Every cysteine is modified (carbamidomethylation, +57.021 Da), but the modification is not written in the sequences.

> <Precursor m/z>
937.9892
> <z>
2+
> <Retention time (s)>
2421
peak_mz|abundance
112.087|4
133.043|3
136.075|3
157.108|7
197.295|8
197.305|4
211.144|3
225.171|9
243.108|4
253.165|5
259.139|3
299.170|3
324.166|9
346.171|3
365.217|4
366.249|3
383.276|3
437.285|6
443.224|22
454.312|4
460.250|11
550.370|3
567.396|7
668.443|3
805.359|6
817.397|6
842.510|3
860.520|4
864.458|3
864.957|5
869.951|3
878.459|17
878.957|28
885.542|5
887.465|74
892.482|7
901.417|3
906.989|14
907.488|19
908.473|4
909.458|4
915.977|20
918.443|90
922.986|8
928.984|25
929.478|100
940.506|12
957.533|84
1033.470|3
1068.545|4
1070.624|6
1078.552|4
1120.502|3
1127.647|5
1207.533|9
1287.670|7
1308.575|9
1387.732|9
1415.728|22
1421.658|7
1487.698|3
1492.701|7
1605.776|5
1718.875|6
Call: RLLALTSSDLGCQPSRT
Certainty: 99%
Chemical formula: C77H135N25O27S | Cleavages seen: 14 of 16 | Source protein: Transmembrane protein 192 (TMEM192, Q8IY95) | Residues: 255-271 | Organism: Homo sapiens | Order taken from the database: P14-R16
Assignments:
  112.087 Imm-R-NH3
  133.043 Imm-C(cam)
  253.165 b_2-NH3
  259.139 y_2-NH3
  346.171 y_3-NH3
  366.249 b_3-NH3
  383.276 b_3
  437.285 b_4-NH3
  443.224 y_4-NH3
  454.312 b_4
  460.250 y_4
  550.370 b_5-NH3
  567.396 b_5
  668.443 b_6
  805.359 y_7
  842.510 b_8
  869.951 b_16-NH3²⁺
  878.459 b_16²⁺
  878.957 b_16²⁺ isotope
  901.417 y_8-NH3
  918.443 y_8
  928.984 prec-H2O²⁺
  929.478 prec-NH3²⁺
  940.506 b_9-NH3
  957.533 b_9
  1033.470 y_9
  1070.624 b_10
  1120.502 y_10
  1127.647 b_11
  1207.533 y_11
  1287.670 b_12
  1308.575 y_12
  1387.732 a_13
  1415.728 b_13
  1421.658 y_13
  1492.701 y_14
  1605.776 y_15
  1718.875 y_16

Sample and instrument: Sample from Homo sapiens. Experimental condition: strain: HEK293; material: cells; extract: total proteome; method: SILAC labelling; fraction: 02. Fragmentation type: HCD.